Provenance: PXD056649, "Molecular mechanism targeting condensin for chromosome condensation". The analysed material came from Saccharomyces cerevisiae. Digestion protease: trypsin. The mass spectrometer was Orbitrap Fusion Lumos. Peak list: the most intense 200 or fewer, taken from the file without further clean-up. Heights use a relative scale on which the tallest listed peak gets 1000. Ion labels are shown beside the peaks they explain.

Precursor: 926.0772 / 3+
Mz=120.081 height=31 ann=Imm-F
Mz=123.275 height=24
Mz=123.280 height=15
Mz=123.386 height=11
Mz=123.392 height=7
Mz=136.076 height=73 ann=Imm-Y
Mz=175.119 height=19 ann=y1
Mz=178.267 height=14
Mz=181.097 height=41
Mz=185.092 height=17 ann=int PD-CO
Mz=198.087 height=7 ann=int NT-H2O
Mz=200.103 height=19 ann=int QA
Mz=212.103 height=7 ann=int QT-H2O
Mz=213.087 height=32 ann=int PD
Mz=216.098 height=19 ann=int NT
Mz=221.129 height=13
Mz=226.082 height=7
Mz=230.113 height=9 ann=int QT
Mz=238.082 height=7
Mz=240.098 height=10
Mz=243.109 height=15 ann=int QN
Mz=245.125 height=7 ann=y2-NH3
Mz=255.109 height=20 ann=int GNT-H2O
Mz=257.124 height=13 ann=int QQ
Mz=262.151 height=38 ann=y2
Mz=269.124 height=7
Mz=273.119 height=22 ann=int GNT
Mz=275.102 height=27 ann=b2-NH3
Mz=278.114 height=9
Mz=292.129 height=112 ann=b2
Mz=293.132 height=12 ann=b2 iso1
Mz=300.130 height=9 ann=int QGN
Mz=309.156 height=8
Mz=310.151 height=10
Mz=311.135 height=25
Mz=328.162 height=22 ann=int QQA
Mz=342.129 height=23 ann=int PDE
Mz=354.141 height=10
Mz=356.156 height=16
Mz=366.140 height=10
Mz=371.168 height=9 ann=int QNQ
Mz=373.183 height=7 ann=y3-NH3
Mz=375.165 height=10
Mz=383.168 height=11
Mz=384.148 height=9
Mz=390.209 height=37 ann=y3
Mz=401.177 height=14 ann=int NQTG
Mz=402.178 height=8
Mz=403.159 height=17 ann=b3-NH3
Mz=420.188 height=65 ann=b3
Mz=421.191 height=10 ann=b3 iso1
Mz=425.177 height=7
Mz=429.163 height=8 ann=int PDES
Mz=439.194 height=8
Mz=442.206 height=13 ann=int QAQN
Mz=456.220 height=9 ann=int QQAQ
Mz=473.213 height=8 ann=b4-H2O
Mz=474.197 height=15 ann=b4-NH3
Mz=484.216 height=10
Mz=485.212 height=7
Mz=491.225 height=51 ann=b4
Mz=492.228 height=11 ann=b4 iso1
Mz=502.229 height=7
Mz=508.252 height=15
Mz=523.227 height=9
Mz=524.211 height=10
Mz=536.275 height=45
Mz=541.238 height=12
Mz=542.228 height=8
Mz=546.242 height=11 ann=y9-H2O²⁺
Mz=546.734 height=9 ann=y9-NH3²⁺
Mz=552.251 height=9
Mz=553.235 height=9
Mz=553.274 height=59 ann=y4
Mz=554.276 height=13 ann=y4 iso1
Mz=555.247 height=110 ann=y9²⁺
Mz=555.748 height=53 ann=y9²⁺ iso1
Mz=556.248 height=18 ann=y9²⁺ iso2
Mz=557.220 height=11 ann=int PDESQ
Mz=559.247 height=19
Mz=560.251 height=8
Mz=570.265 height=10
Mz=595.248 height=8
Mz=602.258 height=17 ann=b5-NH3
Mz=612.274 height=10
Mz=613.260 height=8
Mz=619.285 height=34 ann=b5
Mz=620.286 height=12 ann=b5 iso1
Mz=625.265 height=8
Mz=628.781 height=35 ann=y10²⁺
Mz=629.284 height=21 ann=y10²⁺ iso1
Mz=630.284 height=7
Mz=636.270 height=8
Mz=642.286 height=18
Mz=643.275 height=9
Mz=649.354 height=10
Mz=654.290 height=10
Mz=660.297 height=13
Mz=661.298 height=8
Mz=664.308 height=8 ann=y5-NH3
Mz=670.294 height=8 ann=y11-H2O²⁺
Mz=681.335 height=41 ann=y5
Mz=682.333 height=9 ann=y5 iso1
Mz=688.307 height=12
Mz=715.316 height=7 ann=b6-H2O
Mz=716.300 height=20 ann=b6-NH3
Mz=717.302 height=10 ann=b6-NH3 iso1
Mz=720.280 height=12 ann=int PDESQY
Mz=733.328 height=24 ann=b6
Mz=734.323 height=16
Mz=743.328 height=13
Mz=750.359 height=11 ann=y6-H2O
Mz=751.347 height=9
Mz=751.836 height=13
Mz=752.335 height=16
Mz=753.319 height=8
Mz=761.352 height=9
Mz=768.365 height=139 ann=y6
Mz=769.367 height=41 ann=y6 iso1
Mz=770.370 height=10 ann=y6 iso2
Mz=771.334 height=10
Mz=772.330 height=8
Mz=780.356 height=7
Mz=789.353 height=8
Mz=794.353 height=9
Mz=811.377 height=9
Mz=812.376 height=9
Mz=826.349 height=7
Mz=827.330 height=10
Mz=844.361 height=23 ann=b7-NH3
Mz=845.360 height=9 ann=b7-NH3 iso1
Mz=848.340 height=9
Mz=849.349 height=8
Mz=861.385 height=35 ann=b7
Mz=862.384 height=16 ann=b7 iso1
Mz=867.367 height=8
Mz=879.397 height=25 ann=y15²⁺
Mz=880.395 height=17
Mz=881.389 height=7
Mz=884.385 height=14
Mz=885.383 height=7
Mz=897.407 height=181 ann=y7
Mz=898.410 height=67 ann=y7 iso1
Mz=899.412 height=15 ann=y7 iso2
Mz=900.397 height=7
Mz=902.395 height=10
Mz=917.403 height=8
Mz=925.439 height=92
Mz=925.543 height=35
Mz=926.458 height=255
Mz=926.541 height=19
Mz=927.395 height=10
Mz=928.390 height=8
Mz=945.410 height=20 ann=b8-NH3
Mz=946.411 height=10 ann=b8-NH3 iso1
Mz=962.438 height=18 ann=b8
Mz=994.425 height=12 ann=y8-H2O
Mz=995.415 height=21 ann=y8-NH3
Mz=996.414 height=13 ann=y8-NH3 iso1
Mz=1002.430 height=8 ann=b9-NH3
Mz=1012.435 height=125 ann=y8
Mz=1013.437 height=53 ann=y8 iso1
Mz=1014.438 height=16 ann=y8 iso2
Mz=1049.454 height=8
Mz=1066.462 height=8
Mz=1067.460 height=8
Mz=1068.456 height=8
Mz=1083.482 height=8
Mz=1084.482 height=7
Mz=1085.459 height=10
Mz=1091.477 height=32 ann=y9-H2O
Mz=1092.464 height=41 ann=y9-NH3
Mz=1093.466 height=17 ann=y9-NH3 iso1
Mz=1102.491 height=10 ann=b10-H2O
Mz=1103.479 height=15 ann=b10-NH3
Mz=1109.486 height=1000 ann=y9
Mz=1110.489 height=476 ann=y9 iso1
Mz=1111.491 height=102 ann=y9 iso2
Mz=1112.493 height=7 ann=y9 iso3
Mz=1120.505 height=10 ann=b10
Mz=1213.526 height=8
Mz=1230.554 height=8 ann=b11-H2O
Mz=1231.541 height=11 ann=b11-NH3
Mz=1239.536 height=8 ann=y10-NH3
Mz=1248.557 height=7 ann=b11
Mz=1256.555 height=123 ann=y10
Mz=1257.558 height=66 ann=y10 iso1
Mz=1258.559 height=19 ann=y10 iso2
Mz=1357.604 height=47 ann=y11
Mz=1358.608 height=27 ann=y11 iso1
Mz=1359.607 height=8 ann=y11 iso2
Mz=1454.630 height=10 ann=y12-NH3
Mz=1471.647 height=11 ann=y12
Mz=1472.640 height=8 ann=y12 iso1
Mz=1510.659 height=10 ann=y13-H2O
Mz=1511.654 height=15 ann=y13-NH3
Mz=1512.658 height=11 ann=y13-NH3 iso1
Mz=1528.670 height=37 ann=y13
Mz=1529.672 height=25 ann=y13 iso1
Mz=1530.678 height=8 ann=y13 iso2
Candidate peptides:
#1 YQQAQNQTGTQGNTFPDESQYQSR | 0.99
Calculated monoisotopic mass: 2775.2121 Da | Share of listed intensity explained: 77% | Bonds covered: 22 of 23 | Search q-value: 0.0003 | Residues the ladder does not order: Y1-Q2